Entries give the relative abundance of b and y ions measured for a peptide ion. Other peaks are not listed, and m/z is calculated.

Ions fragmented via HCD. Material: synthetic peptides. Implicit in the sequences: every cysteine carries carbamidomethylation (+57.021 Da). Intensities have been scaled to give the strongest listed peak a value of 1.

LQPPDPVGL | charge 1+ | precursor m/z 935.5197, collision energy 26
pk 242.150 0.02 = b(2)+
pk 385.245 0.04 = y(4)+
pk 551.282 0.02 = b(5)+
pk 597.324 0.01 = y(6)+
pk 694.377 1.00 = y(7)+
pk 747.404 0.03 = b(7)+
pk 804.425 0.01 = b(8)+

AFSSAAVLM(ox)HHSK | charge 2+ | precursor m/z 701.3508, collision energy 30
pk 147.113 0.42 = y(1)+
pk 219.113 0.78 = b(2)+
pk 234.145 0.44 = y(2)+
pk 306.145 0.20 = b(3)+
pk 371.204 0.32 = y(3)+
pk 464.214 0.10 = b(5)+
pk 469.747 0.17 = y(8)++
pk 505.266 0.11 = y(9)++
pk 508.263 0.55 = y(4)+
pk 535.251 0.33 = b(6)+
pk 548.782 0.36 = y(10)++
pk 592.298 0.99 = y(11)++
pk 634.320 0.19 = b(7)+
pk 655.298 0.37 = y(5)+
pk 665.832 0.12 = y(12)++
pk 768.382 1.00 = y(6)+
pk 867.451 0.66 = y(7)+
pk 938.488 0.88 = y(8)+
pk 1009.525 0.34 = y(9)+
pk 1096.557 0.37 = y(10)+
pk 1183.589 0.59 = y(11)+

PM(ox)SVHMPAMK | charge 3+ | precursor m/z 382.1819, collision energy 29
pk 147.113 0.51 = y(1)+
pk 223.625 0.20 = y(4)++
pk 245.095 0.20 = b(2)+
pk 278.153 0.53 = y(2)+
pk 284.631 0.64 = b(5)++
pk 332.127 0.16 = b(3)+
pk 349.190 0.26 = y(3)+
pk 350.151 0.19 = b(6)++
pk 357.675 0.16 = y(6)++
pk 398.678 0.13 = b(7)++
pk 407.209 0.03 = y(7)++
pk 431.196 0.45 = b(4)+
pk 434.196 0.24 = b(8)++
pk 446.243 1.00 = y(4)+
pk 450.725 0.08 = y(8)++
pk 524.243 0.03 = y(9)++
pk 568.255 0.50 = b(5)+
pk 577.284 0.23 = y(5)+
pk 699.295 0.18 = b(6)+
pk 714.343 0.06 = y(6)+
pk 813.411 0.02 = y(7)+
pk 867.385 0.03 = b(8)+

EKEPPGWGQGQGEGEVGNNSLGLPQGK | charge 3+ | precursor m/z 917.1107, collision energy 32
pk 147.113 0.02 = y(1)+
pk 204.134 0.11 = y(2)+
pk 258.145 0.05 = b(2)+
pk 332.193 0.05 = y(3)+
pk 387.187 0.16 = b(3)+
pk 429.246 1.00 = y(4)+
pk 484.240 0.02 = b(4)+
pk 542.330 0.05 = y(5)+
pk 581.293 0.01 = b(5)+
pk 592.325 0.01 = y(12)++
pk 597.781 0.01 = b(11)++
pk 599.351 0.19 = y(6)+
pk 626.291 0.02 = b(12)++
pk 638.314 0.02 = b(6)+
pk 690.813 0.01 = b(13)++
pk 712.435 0.07 = y(7)+
pk 719.323 0.02 = b(14)++
pk 778.389 0.01 = y(16)++
pk 783.845 0.04 = b(15)++
pk 799.467 0.08 = y(8)+
pk 824.394 0.05 = b(7)+
pk 833.379 0.02 = b(16)++
pk 861.890 0.01 = b(17)++
pk 881.415 0.02 = b(8)+
pk 913.510 0.05 = y(9)+
pk 918.911 0.01 = b(18)++
pk 1009.474 0.03 = b(9)+
pk 1027.553 0.03 = y(10)+
pk 1066.495 0.01 = b(10)+
pk 1084.575 0.16 = y(11)+
pk 1104.501 0.01 = b(22)++
pk 1133.546 0.01 = y(23)++
pk 1161.043 0.01 = b(23)++
pk 1182.072 0.02 = y(24)++
pk 1183.643 0.05 = y(12)+
pk 1194.554 0.03 = b(11)+
pk 1251.575 0.01 = b(12)+
pk 1312.686 0.01 = y(13)+
pk 1369.707 0.02 = y(14)+
pk 1380.618 0.02 = b(13)+
pk 1437.639 0.01 = b(14)+
pk 1555.771 0.01 = y(16)+
pk 1566.682 0.02 = b(15)+
pk 1665.750 0.01 = b(16)+

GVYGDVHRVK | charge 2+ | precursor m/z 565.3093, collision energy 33
pk 147.113 0.07 = y(1)+
pk 157.097 0.13 = b(2)+
pk 246.181 0.04 = y(2)+
pk 319.708 0.07 = y(5)++
pk 320.160 0.05 = b(3)+
pk 364.672 0.04 = b(7)++
pk 377.222 0.06 = y(6)++
pk 402.282 0.18 = y(3)+
pk 405.733 0.24 = y(7)++
pk 442.722 0.06 = b(8)++
pk 487.264 1.00 = y(8)++
pk 536.799 0.06 = y(9)++
pk 539.341 0.36 = y(4)+
pk 591.277 0.01 = b(6)+
pk 638.410 0.35 = y(5)+
pk 728.336 0.08 = b(7)+
pk 753.437 0.19 = y(6)+
pk 810.458 0.75 = y(7)+
pk 884.437 0.06 = b(8)+
pk 973.521 0.68 = y(8)+
pk 983.506 0.03 = b(9)+

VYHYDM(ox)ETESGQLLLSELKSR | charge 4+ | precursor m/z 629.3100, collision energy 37
pk 175.119 0.16 = y(1)+
pk 262.151 0.15 = y(2)+
pk 339.648 0.05 = b(5)++
pk 360.206 0.15 = y(6)++
pk 390.246 0.22 = y(3)+
pk 400.198 0.29 = b(3)+
pk 413.165 0.06 = b(6)++
pk 416.748 0.15 = y(7)++
pk 473.290 0.11 = y(8)++
pk 503.330 0.22 = y(4)+
pk 529.832 0.08 = y(9)++
pk 563.261 0.07 = b(4)+
pk 632.373 0.18 = y(5)+
pk 665.888 0.23 = y(12)++
pk 678.288 0.23 = b(5)+
pk 719.405 0.91 = y(6)+
pk 730.409 0.08 = y(13)++
pk 825.324 0.19 = b(6)+
pk 832.489 1.00 = y(7)+
pk 945.573 0.62 = y(8)+
pk 954.366 0.10 = b(7)+
pk 1058.657 0.20 = y(9)+

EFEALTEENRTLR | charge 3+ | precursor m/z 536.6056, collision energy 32
pk 175.119 0.10 = y(1)+
pk 277.118 0.06 = b(2)+
pk 288.203 0.01 = y(2)+
pk 330.201 0.10 = y(5)++
pk 389.251 0.02 = y(3)+
pk 394.722 0.09 = y(6)++
pk 406.161 0.01 = b(3)+
pk 459.244 0.12 = y(7)++
pk 509.767 0.94 = y(8)++
pk 566.309 0.79 = y(9)++
pk 601.828 1.00 = y(10)++
pk 666.349 0.80 = y(11)++
pk 739.884 0.08 = y(12)++

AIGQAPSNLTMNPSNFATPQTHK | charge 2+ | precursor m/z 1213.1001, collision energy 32
pk 185.128 0.15 = b(2)+
pk 284.172 0.11 = y(2)+
pk 370.208 0.10 = b(4)+
pk 385.219 0.12 = y(3)+
pk 441.246 0.20 = b(5)+
pk 513.278 0.09 = y(4)+
pk 610.331 1.00 = y(5)+
pk 711.378 0.22 = y(6)+
pk 739.373 0.04 = b(8)+
pk 782.416 0.16 = y(7)+
pk 852.457 0.08 = b(9)+
pk 929.484 0.13 = y(8)+
pk 992.981 0.16 = y(18)++
pk 1028.500 0.06 = y(19)++
pk 1043.527 0.08 = y(9)+
pk 1084.546 0.04 = b(11)+
pk 1121.039 0.03 = y(21)++
pk 1130.559 0.06 = y(10)+
pk 1198.589 0.02 = b(12)+
pk 1227.612 0.70 = y(11)+
pk 1341.655 0.27 = y(12)+
pk 1472.695 0.14 = y(13)+
pk 1573.743 0.19 = y(14)+
pk 1686.827 0.05 = y(15)+
pk 1984.955 0.11 = y(18)+

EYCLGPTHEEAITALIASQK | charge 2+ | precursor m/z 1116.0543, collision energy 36
pk 147.113 0.64 = y(1)+
pk 275.171 0.27 = y(2)+
pk 362.203 1.00 = y(3)+
pk 433.241 0.71 = y(4)+
pk 453.144 0.38 = b(3)+
pk 546.325 0.30 = y(5)+
pk 1216.494 0.34 = b(10)+
pk 1287.531 0.72 = b(11)+
pk 1400.615 0.34 = b(12)+
pk 1501.663 0.31 = b(13)+

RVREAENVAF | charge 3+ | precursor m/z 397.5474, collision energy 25
pk 166.086 0.43 = y(1)+
pk 237.123 0.06 = y(2)+
pk 271.164 0.01 = b(4)++
pk 306.682 0.01 = b(5)++
pk 371.204 0.04 = b(6)++
pk 412.278 0.01 = b(3)+
pk 428.225 0.82 = b(7)++
pk 477.759 1.00 = b(8)++
pk 513.278 0.95 = b(9)++
pk 541.320 0.01 = b(4)+
pk 855.443 0.01 = b(7)+
pk 954.512 0.01 = b(8)+

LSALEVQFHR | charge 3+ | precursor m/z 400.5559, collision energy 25
pk 156.593 0.01 = y(2)++
pk 175.119 0.21 = y(1)+
pk 201.123 0.32 = b(2)+
pk 230.127 0.02 = y(3)++
pk 272.160 0.19 = b(3)+
pk 294.156 0.02 = y(4)++
pk 312.178 0.18 = y(2)+
pk 343.690 0.14 = y(5)++
pk 385.245 0.02 = b(4)+
pk 408.212 0.26 = y(6)++
pk 459.246 0.43 = y(3)+
pk 464.754 0.60 = y(7)++
pk 500.272 0.67 = y(8)++
pk 514.287 0.03 = b(5)+
pk 543.788 1.00 = y(9)++
pk 587.305 0.57 = y(4)+
pk 613.356 0.01 = b(6)+
pk 686.373 0.66 = y(5)+
pk 815.416 0.60 = y(6)+
pk 928.500 0.13 = y(7)+
pk 999.537 0.01 = y(8)+

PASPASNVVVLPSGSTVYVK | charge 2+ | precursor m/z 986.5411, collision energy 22
pk 147.113 0.01 = y(1)+
pk 169.097 0.01 = b(2)+
pk 246.181 0.03 = y(2)+
pk 256.129 0.07 = b(3)+
pk 409.245 0.07 = y(3)+
pk 424.219 0.06 = b(5)+
pk 511.251 0.06 = b(6)+
pk 625.294 0.06 = b(7)+
pk 696.393 0.01 = y(6)+
pk 724.362 0.28 = b(8)+
pk 823.431 0.27 = b(9)+
pk 840.446 0.01 = y(8)+
pk 858.980 0.50 = y(17)++
pk 902.496 0.27 = y(18)++
pk 922.499 0.38 = b(10)+
pk 937.499 1.00 = y(9)+
pk 1035.583 0.55 = b(11)+
pk 1050.583 0.56 = y(10)+
pk 1149.651 0.42 = y(11)+
pk 1248.720 0.49 = y(12)+
pk 1347.788 0.08 = y(13)+
pk 1461.831 0.09 = y(14)+
pk 1548.863 0.07 = y(15)+
pk 1563.838 0.04 = b(17)+
pk 1716.953 0.05 = y(17)+

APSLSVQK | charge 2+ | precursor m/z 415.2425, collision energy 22
pk 147.113 0.03 = y(1)+
pk 169.097 0.13 = b(2)+
pk 256.129 0.02 = b(3)+
pk 275.171 0.01 = y(2)+
pk 331.198 0.02 = y(6)++
pk 369.213 0.02 = b(4)+
pk 374.240 0.01 = y(3)+
pk 379.724 1.00 = y(7)++
pk 456.245 0.01 = b(5)+
pk 461.272 0.09 = y(4)+
pk 555.314 0.01 = b(6)+
pk 574.356 0.06 = y(5)+
pk 661.388 0.41 = y(6)+
pk 683.372 0.02 = b(7)+
pk 758.441 0.07 = y(7)+